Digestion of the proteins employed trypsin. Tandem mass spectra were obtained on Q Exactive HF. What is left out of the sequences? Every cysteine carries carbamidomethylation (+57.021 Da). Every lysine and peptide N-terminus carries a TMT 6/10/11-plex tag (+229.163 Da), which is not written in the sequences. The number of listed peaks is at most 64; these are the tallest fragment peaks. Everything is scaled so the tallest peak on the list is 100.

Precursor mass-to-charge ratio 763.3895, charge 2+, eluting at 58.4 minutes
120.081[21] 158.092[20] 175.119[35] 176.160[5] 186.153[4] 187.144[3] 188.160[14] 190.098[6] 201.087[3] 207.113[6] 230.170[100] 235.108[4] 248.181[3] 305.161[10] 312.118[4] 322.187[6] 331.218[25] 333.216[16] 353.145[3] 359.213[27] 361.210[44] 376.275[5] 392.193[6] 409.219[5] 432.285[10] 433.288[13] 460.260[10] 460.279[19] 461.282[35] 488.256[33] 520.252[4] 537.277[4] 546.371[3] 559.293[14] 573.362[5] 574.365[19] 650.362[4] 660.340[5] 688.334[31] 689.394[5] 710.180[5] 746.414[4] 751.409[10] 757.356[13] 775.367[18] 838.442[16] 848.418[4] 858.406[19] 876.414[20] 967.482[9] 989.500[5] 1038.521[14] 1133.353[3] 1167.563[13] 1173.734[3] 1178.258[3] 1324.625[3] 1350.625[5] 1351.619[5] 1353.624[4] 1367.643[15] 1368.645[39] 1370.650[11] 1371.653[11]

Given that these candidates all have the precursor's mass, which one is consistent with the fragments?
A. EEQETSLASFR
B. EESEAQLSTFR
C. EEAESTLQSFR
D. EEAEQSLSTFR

C; EEAESTLQSFR.

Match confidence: very strong, 99%
Marked peaks: whole tag at 230.170; y1 at 175.119; b2 at 488.256; b4 at 688.334; b1 at 359.213; a1 at 331.218; immonium F at 120.081; b6 at 876.414; y1-17 at 158.092; b6-18 at 858.406; b5 at 775.367; y7 at 838.442; y9 at 1038.521; b3 at 559.293; y10 at 1167.563; b5-18 at 757.356; a2 at 460.260; y2-17 at 305.161; y6 at 751.409; y8 at 967.482; int(SF-28) at 207.113; y3-17 at 392.193; y2 at 322.187; b7 at 989.500; a4 at 660.340; y3 at 409.219; a6 at 848.418; y5 at 650.362; y4-17 at 520.252; int(SF) at 235.108; y4 at 537.277; int(EA) at 201.087